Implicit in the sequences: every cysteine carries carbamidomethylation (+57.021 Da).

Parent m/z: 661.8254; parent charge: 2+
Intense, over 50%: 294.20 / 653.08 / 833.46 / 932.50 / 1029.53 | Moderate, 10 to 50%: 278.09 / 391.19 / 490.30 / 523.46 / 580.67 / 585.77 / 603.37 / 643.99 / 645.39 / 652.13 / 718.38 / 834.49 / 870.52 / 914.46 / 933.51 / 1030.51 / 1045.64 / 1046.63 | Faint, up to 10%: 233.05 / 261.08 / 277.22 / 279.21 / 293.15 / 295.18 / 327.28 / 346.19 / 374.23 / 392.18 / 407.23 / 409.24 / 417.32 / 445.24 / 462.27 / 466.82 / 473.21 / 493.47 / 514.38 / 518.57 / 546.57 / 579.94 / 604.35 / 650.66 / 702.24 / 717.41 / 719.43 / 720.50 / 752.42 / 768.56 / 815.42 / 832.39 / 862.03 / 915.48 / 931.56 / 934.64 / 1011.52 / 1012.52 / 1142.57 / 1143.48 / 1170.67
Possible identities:
  YNLVDDGHDLR(+6.02) - 0.99
Elemental formula: C50[13C]6H85N17O20
Cleavages seen: 8 of 10
Protein: Carboxyl-terminal PDZ ligand of neuronal nitric oxide synthase protein (NOS1AP, O75052)
Location: 7-17
Residues whose order the peaks leave open: G7-H8, L10-R11
Annotated peaks: 261.08 (b2-NH3), 277.22 (y2-NH3), 278.09 (b2), 294.20 (y2), 374.23 (b3-NH3), 391.19 (b3), 409.24 (y3), 417.32 (y7++), 462.27 (a4), 466.82 (y8++), 473.21 (b4-NH3), 490.30 (b4), 523.46 (y9++), 580.67 (y10++), 603.37 (y5), 604.35 (y5 isotope), 653.08 (prec-H2O++), 702.24 (b6-H2O), 718.38 (y6), 719.43 (y6 isotope), 815.42 (y7-H2O), 833.46 (y7), 834.49 (y7 isotope), 914.46 (b8), 932.50 (y8), 933.51 (y8 isotope), 1011.52 (b9-H2O), 1012.52 (b9-NH3), 1029.53 (b9), 1030.51 (b9 isotope), 1045.64 (y9), 1046.63 (y9 isotope)

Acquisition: This one is from Homo sapiens. Recorded for this sample: strain: Flp-In T-REx 293; material: cells; time: 3 h induction. Peptides were produced with trypsin as the protease. Spectra were acquired on LTQ Orbitrap Elite. Expect fragment mass errors of up to 0.5 m/z.